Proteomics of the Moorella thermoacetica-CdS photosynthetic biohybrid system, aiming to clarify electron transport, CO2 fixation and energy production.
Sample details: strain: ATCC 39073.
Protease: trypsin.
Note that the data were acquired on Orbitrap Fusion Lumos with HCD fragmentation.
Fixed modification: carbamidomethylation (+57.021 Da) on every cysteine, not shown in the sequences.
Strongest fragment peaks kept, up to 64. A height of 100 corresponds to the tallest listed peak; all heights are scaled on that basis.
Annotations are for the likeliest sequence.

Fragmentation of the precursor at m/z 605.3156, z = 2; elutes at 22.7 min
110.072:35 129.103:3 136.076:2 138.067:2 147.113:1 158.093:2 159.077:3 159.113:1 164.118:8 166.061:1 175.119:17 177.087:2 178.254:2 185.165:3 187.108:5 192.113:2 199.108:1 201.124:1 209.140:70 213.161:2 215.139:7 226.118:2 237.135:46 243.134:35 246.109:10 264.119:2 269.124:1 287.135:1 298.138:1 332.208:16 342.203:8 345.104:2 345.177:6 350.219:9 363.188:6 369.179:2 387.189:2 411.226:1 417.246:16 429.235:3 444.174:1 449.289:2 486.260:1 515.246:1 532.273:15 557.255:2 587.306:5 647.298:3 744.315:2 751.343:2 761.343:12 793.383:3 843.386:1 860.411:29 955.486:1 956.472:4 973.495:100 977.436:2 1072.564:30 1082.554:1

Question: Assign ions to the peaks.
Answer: {"110.072": "Imm-H", "158.093": "y1-NH3", "175.119": "y1", "185.165": "int. VI-CO", "209.140": "a2", "213.161": "int. VI", "215.139": "int. LE-CO", "237.135": "b2", "243.134": "int. LE", "287.135": "y2-NH3", "332.208": "b3-H2O", "345.104": "int. NDD", "350.219": "b3", "417.246": "y3", "444.174": "int. VNDD", "449.289": "b4", "515.246": "y4-NH3", "532.273": "y4", "647.298": "y5", "744.315": "y6-NH3", "761.343": "y6", "793.383": "b7", "843.386": "y7-NH3", "860.411": "y7", "955.486": "y8-H2O", "956.472": "y8-NH3", "973.495": "y8", "1072.564": "y9"}

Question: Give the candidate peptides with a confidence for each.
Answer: HVIVNDDLER 99%

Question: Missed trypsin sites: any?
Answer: There are none.